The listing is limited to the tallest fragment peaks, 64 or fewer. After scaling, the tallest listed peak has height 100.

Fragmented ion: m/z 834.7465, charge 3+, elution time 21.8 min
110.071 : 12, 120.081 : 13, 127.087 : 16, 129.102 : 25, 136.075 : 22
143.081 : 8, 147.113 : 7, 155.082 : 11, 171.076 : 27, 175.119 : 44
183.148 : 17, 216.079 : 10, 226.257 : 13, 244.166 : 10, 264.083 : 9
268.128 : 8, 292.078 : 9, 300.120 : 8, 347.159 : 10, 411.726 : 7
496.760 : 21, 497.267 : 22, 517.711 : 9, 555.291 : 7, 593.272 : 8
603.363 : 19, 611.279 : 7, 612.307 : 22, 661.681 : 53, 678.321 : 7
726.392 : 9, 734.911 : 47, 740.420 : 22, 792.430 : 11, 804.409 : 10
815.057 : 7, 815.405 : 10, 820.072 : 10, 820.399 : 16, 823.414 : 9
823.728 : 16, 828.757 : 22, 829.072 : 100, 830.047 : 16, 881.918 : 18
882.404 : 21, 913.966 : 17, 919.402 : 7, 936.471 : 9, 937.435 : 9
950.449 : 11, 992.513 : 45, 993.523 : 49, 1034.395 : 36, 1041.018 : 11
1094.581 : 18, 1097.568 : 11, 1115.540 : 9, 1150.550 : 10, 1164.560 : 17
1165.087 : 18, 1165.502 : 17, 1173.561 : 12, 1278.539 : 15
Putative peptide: C(+57.02)MLDRNEDMLITGGRHPFLAR (confidence 90%)
Explained intensity: 47%
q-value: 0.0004
Order not fixed by the main ion series: C1-M2, L3-R5, N6-E7, M9-L10, I11-R15, P17-A20
Annotated peaks:
m/z 110.071: imm. H
m/z 120.081: imm. F
m/z 175.119: y1
m/z 264.083: a2
m/z 292.078: b2
m/z 497.267: y9-NH3²⁺
m/z 517.711: b8²⁺
m/z 603.363: y5
m/z 726.392: y13-NH3²⁺
m/z 734.911: y13²⁺
m/z 740.420: y6
m/z 792.430: y14²⁺
m/z 829.072: precursor-NH3³⁺
m/z 881.918: b15²⁺
m/z 913.966: y16²⁺
m/z 950.449: b16²⁺
m/z 993.523: y9-NH3
m/z 1034.395: b8
m/z 1041.018: y18-NH3²⁺
m/z 1094.581: y10-NH3
m/z 1097.568: y19-NH3²⁺
m/z 1164.560: b20²⁺
m/z 1278.539: b10

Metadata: Digestion enzyme: trypsin. The spectra were recorded on Orbitrap Exploris 480.